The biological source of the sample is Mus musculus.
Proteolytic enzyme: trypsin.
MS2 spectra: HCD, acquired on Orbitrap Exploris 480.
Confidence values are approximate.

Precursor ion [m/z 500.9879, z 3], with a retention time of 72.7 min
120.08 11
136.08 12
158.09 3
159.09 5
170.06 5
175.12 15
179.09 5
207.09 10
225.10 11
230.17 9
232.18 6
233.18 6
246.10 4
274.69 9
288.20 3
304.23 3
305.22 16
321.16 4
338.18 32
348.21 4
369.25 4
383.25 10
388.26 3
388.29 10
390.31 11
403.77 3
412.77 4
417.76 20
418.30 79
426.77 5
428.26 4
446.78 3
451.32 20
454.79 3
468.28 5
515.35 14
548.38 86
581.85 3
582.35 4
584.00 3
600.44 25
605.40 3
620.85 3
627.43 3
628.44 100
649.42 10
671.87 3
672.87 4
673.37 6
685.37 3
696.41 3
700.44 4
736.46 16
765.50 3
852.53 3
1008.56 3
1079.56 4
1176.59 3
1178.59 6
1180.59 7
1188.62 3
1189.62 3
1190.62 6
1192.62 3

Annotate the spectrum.
207.09 = int(HS-18) | 225.10 = int(HS) | 274.69 = y2^2+ | 305.22 = tag ion | 338.18 = int(LHS) | 348.21 = int(PLH) | 383.25 = b4^2+ | 390.31 = a1 | 417.76 = b5-18^2+ | 418.30 = b1 | 426.77 = b5^2+ | 428.26 = y5-18^2+ | 451.32 = y1 | 468.28 = b6-18^2+ | 515.35 = b2 | 548.38 = y2 | 600.44 = a3 | 628.44 = b3 | 649.42 = y3 | 736.46 = y4 | 765.50 = b4 | 852.53 = b5

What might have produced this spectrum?
#1 (tmtpro)-LPLHSTPK(tmtpro) (near certain)

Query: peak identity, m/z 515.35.
m/z 515.35 is labelled b2, which refers to the first 2 residues (LP), charge 1+.

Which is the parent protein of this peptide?
Cadherin EGF LAG seven-pass G-type receptor 2 (Celsr2, Q9R0M0), residues 2768 to 2775.

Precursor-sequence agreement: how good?
By calculation the m/z is 500.9846, which means an error of +6.5 ppm.

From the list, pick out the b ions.
b1, b2, b3, b4 and b5.